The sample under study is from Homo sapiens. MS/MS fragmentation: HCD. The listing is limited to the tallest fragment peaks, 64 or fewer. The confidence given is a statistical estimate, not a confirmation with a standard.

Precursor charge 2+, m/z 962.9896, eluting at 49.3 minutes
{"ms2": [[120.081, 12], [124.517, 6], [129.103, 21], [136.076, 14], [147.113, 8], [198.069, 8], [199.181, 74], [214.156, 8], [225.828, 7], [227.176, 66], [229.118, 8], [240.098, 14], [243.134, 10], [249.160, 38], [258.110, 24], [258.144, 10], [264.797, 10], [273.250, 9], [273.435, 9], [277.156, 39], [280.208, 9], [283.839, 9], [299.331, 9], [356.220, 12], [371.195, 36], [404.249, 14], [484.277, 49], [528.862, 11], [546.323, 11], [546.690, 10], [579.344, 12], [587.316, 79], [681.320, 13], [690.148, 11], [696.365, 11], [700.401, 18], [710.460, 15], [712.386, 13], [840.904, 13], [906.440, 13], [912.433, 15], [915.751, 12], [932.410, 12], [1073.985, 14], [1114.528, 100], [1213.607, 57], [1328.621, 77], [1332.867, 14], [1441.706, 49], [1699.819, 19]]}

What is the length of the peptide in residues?
Residues: 16.

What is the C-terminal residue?
K, lysine.

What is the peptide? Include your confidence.
1. IIEQLDVTTSEYEKEK [90%]

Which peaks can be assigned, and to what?
1114.528 is y9, 1328.621 is y11, 199.181 is a2, 227.176 is b2, 1213.607 is y10, 484.277 is b4, 1441.706 is y12, 371.195 is internal IEQ, 258.110 is internal EQ, 129.103 is y1-H2O, 912.433 is y7, 240.098 is internal EQ-H2O, 136.076 is Imm-Y, 404.249 is y3, 840.904 is y14-H2O^2, 906.440 is y15^2, 712.386 is b6, 356.220 is b3, 579.344 is b5-H2O, 696.365 is y5, 258.144 is y2-H2O, 243.134 is internal IE, 229.118 is internal LD, 147.113 is y1